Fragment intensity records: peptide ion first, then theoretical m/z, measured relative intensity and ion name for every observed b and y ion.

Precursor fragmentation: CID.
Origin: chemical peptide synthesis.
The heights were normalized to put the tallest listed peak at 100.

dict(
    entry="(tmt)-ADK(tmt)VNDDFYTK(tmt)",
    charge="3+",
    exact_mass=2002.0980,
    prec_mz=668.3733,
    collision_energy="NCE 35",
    mz=np.array([301.207, 376.276, 387.250, 416.234, 436.784, 477.323, 493.805, 551.319, 608.832, 615.814, 640.387, 682.367, 763.898, 787.455, 794.443, 814.422, 851.956, 902.482, 1017.509, 1131.552, 1216.657, 1230.620]),
    ab=np.array([2.00, 6.00, 2.00, 13.00, 4.00, 13.00, 6.00, 77.98, 100.00, 2.00, 12.00, 11.00, 16.00, 37.99, 25.00, 2.00, 5.00, 25.00, 2.00, 3.00, 1.00, 1.00]),
    ann=["b1", "y1", "b3++", "b2", "b4++", "y2", "b5++", "b6++", "b7++", "y8++", "y3", "b8++", "b9++", "y4", "y9++", "b10++", "y10++", "y5", "y6", "y7", "b7", "y8"]
)

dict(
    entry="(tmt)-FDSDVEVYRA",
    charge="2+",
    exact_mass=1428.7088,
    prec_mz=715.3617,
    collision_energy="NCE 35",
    mz=np.array([377.239, 409.219, 492.266, 508.288, 579.298, 637.330, 670.838, 694.325, 736.399, 793.393, 851.426, 922.436, 938.458, 1021.504, 1053.485, 1184.567]),
    ab=np.array([5.00, 2.00, 29.00, 22.00, 6.00, 9.00, 29.00, 100.00, 54.98, 12.00, 6.00, 35.01, 31.01, 20.00, 8.00, 5.00]),
    ann=["b1", "y3", "b2", "y4", "b3", "y5", "b9++", "b4", "y6", "b5", "y7", "b6", "y8", "b7", "y9", "b8"]
)

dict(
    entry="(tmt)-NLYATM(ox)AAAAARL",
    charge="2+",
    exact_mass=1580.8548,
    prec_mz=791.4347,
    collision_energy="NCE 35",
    mz=np.array([457.297, 620.361, 691.398, 725.887]),
    ab=np.array([50.00, 50.00, 50.00, 100.00]),
    ann=["b2", "b3", "b4", "b12++"]
)

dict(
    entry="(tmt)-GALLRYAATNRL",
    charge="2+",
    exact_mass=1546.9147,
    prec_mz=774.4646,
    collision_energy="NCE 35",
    mz=np.array([287.192, 288.203, 358.229, 452.284, 471.313, 482.770, 487.803, 503.294, 523.321, 539.312, 573.845, 574.331, 584.397, 595.854, 630.867, 645.368, 708.917, 740.498, 808.431, 903.561, 964.532, 974.598, 1045.636, 1077.616, 1146.683, 1190.700, 1260.726, 1261.738]),
    ab=np.array([2.00, 2.00, 4.00, 2.00, 13.00, 3.00, 4.00, 3.00, 2.00, 3.00, 5.00, 7.00, 10.00, 5.00, 13.00, 10.00, 100.00, 18.99, 10.00, 2.00, 3.00, 8.00, 4.00, 1.00, 1.00, 3.00, 8.00, 4.00]),
    ann=["b1", "y2", "b2", "b6++", "b3", "y8++", "b7++", "y4", "b8++", "y9++", "b9++", "y5", "b4", "y10++", "b10++", "y6", "b11++", "b5", "y7", "b6", "y8", "b7", "b8", "y9", "b9", "y10", "b10", "y11"]
)